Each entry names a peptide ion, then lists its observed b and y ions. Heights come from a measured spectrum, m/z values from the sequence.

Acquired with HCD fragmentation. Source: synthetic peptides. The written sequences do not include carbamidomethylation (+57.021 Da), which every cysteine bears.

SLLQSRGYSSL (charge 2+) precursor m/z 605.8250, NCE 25
132.102 21 y1
201.123 79 b2
219.134 43 y2
306.166 17 y3
314.207 27 b3
442.266 8 b4
449.225 7 y8 2+
453.246 6 b8 2+
496.762 13 b9 2+
505.767 49 y9 2+
540.278 19 b10 2+
562.309 8 y10 2+
682.352 15 y6
685.399 10 b6
742.421 6 b7
769.384 76 y7
897.442 100 y8
905.484 50 b8
992.516 46 b9
1010.527 91 y9
1079.548 24 b10

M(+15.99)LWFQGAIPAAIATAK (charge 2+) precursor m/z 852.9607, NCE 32
147.113 3 y1
218.150 4 y2
261.127 33 b2
319.198 10 y3
371.727 1 y8 2+
390.235 20 y4
447.206 95 b3
503.319 10 y5
574.356 8 y6
594.274 13 b4
645.393 2 y7
742.446 100 y8
779.354 2 b6
850.392 4 b7
855.530 18 y9
926.567 10 y10
963.476 4 b8
983.588 56 y11
1060.528 1 b9
1111.647 24 y12
1131.566 1 b10
1202.603 1 b11
1258.715 32 y13
1444.795 7 y14

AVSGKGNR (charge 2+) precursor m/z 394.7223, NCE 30
171.113 21 b2
175.119 13 y1
258.145 2 b3
266.154 9 y5 2+
309.670 60 y6 2+
346.183 13 y3
359.204 19 y7 2+
474.278 3 y4
531.300 20 y5
618.332 100 y6

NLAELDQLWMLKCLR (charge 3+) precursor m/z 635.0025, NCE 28
175.119 3 y1
228.134 25 b2
288.203 2 y2
299.171 9 b3
428.214 3 b4
448.234 3 y3
560.312 2 y8 2+
624.341 8 y9 2+
681.855 11 y10 2+
689.413 5 y5
738.397 21 y11 2+
802.918 38 y12 2+
820.453 7 y6
838.437 100 y13 2+
894.979 2 y14 2+
1006.532 7 y7
1119.617 2 y8